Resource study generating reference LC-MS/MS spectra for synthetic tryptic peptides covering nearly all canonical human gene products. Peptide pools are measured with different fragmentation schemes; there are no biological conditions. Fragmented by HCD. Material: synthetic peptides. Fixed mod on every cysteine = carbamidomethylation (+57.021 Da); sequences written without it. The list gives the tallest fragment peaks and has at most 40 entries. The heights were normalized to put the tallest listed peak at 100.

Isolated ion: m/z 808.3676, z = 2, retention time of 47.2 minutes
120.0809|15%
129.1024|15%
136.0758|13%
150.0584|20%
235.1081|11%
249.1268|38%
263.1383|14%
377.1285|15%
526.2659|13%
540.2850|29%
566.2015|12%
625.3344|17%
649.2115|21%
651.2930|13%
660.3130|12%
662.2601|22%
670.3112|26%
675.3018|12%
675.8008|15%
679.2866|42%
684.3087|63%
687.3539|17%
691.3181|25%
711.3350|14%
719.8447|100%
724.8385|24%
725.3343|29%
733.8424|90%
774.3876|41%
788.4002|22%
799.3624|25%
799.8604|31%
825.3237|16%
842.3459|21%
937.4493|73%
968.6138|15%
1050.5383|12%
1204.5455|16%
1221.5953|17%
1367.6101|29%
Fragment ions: 150.0584 y1 +M; 249.1268 y2 +V; 540.2850 y4 +KY; 687.3539 y5 +F; 774.3876 y6 +S; 937.4493 y7 +Y; 1050.5383 y8 +I; 1221.5953 y10 +GN; 691.3181 y11 2+ +C; 235.1081 b2 +FS; 566.2015 b5 +CGN; 679.2866 b6 +I; 842.3459 b7 +Y; 1204.5455 b10 +SFK; 1367.6101 b11 +Y; 684.3087 b11 2+; 733.8424 b12 2+ +V; 377.1285 b3-H2O; 662.2601 b6-NH3; 825.3237 b7-NH3; 675.3018 b11-H2O 2+; 675.8008 b11-NH3 2+; 724.8385 b12-H2O 2+; 725.3343 b12-NH3 2+; 651.2930 a6; 799.3624 precursor-H2O 2+; 799.8604 precursor-NH3 2+; 263.1383 int(YV); 526.2659 int(YSFK); 120.0809 imm. F; 136.0758 imm. Y
Peptide: FSCGNIYSFKYVM
Conf.: very high
Competing matches: none
Molecular formula: C75H106N16O20S2; Calculated monoisotopic mass: 1614.7211 Da; Matched intensity: 77%; Backbone bonds with an ion: 10 of 12; Order taken from the database: F1-S2, G4-N5